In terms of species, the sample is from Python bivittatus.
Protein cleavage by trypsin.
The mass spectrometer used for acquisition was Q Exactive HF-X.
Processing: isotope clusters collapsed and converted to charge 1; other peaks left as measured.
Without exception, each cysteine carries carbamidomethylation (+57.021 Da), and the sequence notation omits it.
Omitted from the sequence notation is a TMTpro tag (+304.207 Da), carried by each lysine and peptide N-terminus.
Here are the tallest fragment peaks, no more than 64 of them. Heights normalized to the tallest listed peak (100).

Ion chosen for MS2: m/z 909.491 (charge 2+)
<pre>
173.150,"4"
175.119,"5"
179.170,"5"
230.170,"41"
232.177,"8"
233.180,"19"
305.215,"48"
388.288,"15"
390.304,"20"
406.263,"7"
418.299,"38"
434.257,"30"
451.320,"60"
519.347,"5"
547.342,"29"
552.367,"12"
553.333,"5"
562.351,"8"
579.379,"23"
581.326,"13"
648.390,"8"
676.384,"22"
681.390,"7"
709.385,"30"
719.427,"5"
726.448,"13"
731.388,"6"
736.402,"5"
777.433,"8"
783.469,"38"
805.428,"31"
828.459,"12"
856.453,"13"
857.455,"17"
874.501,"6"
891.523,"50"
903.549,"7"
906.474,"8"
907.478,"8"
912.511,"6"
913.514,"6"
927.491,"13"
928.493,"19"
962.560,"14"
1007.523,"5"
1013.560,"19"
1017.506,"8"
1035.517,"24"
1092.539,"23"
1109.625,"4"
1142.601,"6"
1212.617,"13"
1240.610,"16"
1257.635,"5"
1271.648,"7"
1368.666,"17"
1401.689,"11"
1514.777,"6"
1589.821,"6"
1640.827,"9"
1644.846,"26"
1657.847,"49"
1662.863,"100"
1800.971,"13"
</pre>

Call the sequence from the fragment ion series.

For precursor m/z 909.491 and charge 2+: neutral mass 1816.967 Da.

Here is the y series, read from the C-terminus and starting from water plus a proton (19.018):
y1 451.320: +432.302 = K(+304.21)
y2 579.379: +128.059 = Q
y3 726.448: +147.069 = F
y4 783.469: +57.021 = G
y5 912.511: +129.042 = E
y6 1013.560: +101.049 = T
y7 1142.601: +129.041 = E
y8 1271.648: +129.047 = E
Last y ion to whole peptide (MH+): 546.33 = a gap that could be E + L/I, or N + Q, after taking off the terminal +304.21

b series, read from the N-terminus, starting from a proton (1.007):
b1 418.299: +417.292 = L/I with the terminal +304.21
b2 547.342: +129.043 = E
b3 676.384: +129.042 = E
b4 805.428: +129.044 = E
b5 906.474: +101.046 = T
b6 1035.517: +129.043 = E
b7 1092.539: +57.022 = G
Difference between MH+ less water and the last b ion: 707.43 = unidentified residues

LEEETEGFQK, calculated mass 1816.970 Da, is the peptide that was matched. Telling L from I takes more than these masses.

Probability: 99%
Annotated peaks:
y1	451.320
cleaved tag	305.215
y4	783.469
b1	418.299
b4	805.428
b2	547.342
b6	1035.517
y2	579.379
b7	1092.539
b3	676.384
a1	390.304
y6	1013.560
y3	726.448
b5 13C	907.478
y2-NH3	562.351
a3	648.390
b6-H2O	1017.506
b5	906.474
a4	777.433
y8	1271.648
y5 13C	913.514
y7	1142.601
y5	912.511
a2	519.347
a6	1007.523